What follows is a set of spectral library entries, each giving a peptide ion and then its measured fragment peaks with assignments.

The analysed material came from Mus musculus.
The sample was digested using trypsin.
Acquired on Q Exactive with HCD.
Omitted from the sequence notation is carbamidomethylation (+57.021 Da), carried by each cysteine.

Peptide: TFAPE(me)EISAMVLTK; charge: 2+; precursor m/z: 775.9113
120.081 = 20 = imm F
129.102 = 16 = y1-H2O
130.086 = 8 = y1-NH3
132.081 = 3
136.076 = 3
141.102 = 6 = internal AP-CO
147.113 = 11 = y1
159.092 = 6
169.097 = 8 = internal AP
173.128 = 8 = internal IS-CO
185.129 = 2
197.128 = 3 = internal LT-H2O
201.123 = 8 = internal IS
213.088 = 2
213.123 = 35 = internal PE(me)-CO
215.139 = 4 = internal LT
216.098 = 3
221.129 = 100 = a2
227.103 = 3
230.150 = 3 = y2-H2O
233.128 = 7
241.090 = 2
241.118 = 36 = internal PE(me)
248.161 = 18 = y2
249.124 = 52 = b2
273.109 = 3 = internal E(me)E
290.117 = 4 = internal SAM
302.330 = 2
312.155 = 9 = internal APE(me)
320.161 = 3 = b3
342.170 = 3
356.139 = 3
361.243 = 18 = y3
370.161 = 41 = internal PE(me)E
389.183 = 16 = internal SAMV
403.200 = 3 = internal ISAM
441.199 = 7 = internal APE(me)E
455.248 = 7
460.313 = 11 = y4
483.245 = 15 = internal PE(me)EI
484.257 = 3
502.267 = 8
510.220 = 3
552.266 = 4
591.353 = 8 = y5
603.314 = 2
616.336 = 13 = y11++
623.304 = 4
641.314 = 7 = internal PE(me)EISA
662.390 = 9 = y6
688.375 = 3
696.357 = 3
749.422 = 28 = y7
754.349 = 3
772.353 = 11
789.417 = 2
862.511 = 23 = y8
871.419 = 7 = b8-H2O
973.542 = 3 = y9-H2O
991.549 = 34 = y9
1134.618 = 19 = y10
1135.597 = 8
1231.658 = 14 = y11
1302.691 = 3 = y12
Certainty: probable